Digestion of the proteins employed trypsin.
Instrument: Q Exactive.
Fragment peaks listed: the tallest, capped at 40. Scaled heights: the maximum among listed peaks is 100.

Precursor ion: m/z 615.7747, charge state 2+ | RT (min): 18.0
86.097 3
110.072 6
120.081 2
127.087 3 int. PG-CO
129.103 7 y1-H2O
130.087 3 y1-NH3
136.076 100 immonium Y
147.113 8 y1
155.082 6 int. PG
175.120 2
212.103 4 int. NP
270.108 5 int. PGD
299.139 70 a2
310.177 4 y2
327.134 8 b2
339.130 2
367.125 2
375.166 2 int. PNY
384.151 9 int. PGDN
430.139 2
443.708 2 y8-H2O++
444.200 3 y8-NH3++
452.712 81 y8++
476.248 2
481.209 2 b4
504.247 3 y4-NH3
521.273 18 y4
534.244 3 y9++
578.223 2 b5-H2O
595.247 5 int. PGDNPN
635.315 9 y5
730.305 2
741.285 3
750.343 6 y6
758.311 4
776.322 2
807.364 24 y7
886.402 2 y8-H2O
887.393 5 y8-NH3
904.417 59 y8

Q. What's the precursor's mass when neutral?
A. 1229.535 Da. Working: subtract the proton mass 1.00728 from the m/z, then multiply by 2.

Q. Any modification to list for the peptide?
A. No, none to report.

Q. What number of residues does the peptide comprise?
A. The peptide has 10 residues.

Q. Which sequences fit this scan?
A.
* YYPGDNPNYK: 0.99

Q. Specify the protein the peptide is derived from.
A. Uncharacterized protein (GPY51_05935, A0A6L9JNW5), residues 101 to 110.